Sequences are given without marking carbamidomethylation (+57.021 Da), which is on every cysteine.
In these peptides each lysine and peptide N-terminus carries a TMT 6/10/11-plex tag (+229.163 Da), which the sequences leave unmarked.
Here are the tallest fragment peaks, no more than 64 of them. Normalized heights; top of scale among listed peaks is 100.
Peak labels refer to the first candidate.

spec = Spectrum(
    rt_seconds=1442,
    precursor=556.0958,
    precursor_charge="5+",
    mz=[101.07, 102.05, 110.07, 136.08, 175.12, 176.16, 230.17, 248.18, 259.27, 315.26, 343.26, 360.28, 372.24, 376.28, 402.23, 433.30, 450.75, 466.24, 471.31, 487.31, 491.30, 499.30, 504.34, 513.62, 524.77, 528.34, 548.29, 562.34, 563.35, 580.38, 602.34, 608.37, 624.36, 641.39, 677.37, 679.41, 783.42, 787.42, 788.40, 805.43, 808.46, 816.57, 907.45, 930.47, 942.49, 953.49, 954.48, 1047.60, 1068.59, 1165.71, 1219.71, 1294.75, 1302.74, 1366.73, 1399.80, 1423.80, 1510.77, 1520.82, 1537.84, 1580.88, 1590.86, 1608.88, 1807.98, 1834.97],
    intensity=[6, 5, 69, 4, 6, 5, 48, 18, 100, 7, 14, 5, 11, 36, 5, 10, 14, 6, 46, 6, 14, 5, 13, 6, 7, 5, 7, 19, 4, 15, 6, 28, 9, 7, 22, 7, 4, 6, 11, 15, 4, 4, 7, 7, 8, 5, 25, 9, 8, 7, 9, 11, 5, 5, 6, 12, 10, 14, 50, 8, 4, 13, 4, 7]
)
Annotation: 101.07 is immonium Q, 102.05 is immonium E, 110.07 is immonium H, 230.17 is intact tag, 315.26 is a1, 343.26 is b1, 376.28 is y1, 471.31 is b2, 487.31 is EK internal, 491.30 is y2, 562.34 is y3, 580.38 is a3, 608.37 is b3, 677.37 is y4, 679.41 is b4, 787.42 is y5-H2O, 788.40 is y5-NH3, 805.43 is y5, 808.46 is b5, 942.49 is y6, 1165.71 is b6, 1294.75 is b7, 1423.80 is b8, 1520.82 is b9-NH3, 1537.84 is b9, 1580.88 is a10, 1590.86 is b10-H2O, 1608.88 is b10, 1834.97 is b12
Best candidate: IQHAEKEENAPEHQDADK (firm)
Calculated monoisotopic mass: 2775.4396 Da; Precursor error: +1.1 ppm; Explained intensity: 59%; Backbone bonds with an ion: 16 of 17; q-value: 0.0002; Source protein: Uncharacterized metalloprotease YhfN (yhfN, P40769); Species: Bacillus subtilis

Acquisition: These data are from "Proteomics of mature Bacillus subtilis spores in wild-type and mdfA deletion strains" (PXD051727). Origin (species): Bacillus subtilis PY79. Experimental condition: strain: PY79; material: mature spores; extract: high pH reversed-phase peptide fraction; fraction: 2. The digesting enzyme was trypsin. Instrument of acquisition: Orbitrap Fusion.